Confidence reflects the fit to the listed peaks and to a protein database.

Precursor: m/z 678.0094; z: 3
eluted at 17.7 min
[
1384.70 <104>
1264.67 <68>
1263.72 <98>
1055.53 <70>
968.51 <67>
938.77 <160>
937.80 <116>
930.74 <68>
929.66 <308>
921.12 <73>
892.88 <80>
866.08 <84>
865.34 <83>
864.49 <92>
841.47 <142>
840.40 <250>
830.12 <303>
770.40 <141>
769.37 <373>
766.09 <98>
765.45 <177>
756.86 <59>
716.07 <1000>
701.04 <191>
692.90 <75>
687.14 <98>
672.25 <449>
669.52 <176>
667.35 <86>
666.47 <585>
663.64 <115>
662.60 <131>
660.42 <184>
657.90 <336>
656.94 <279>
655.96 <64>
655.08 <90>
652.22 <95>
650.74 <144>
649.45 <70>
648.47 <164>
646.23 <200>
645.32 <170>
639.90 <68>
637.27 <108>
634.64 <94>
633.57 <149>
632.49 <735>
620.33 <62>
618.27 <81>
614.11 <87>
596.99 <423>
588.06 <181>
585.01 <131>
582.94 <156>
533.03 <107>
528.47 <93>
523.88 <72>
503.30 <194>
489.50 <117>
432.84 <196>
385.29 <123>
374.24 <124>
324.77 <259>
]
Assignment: [TMT6plex]-RFDSELSQAHEEAQR (0.99)
Precursor error: +4.5 ppm
Matched intensity: 52%
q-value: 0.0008
Residues whose order the peaks leave open: R1-D3, S4-E5, A13-Q14
Annotation:
324.77	b(3)(2+)
374.24	y(3)
385.29	y(6)(2+)
432.84	b(5)(2+)
489.50	b(6)(2+)
503.30	y(4)
523.88	b(7)-18(2+)
528.47	y(9)(2+)
533.03	b(7)(2+)
585.01	y(10)(2+)
588.06	b(8)-18(2+)
596.99	b(8)(2+)
632.49	b(9)(2+)
648.47	b(3)
672.25	precursor-18(3+)
692.90	y(12)(2+)
701.04	b(10)(2+)
765.45	b(11)(2+)
769.37	y(6)
770.40	y(6)+i
830.12	b(12)(2+)
840.40	y(7)
841.47	y(7)+i
864.49	b(5)
929.66	b(14)(2+)
968.51	y(8)
1055.53	y(9)
1263.72	b(9)
1264.67	b(9)+i
1384.70	y(12)

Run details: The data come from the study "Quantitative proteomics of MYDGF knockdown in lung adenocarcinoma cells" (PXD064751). The sample derives from Homo sapiens. Enzyme used for proteolysis: trypsin. The instrument was Orbitrap Fusion Lumos, and the fragmentation method was CID. MS2 resolution: low (0.5 m/z tolerance).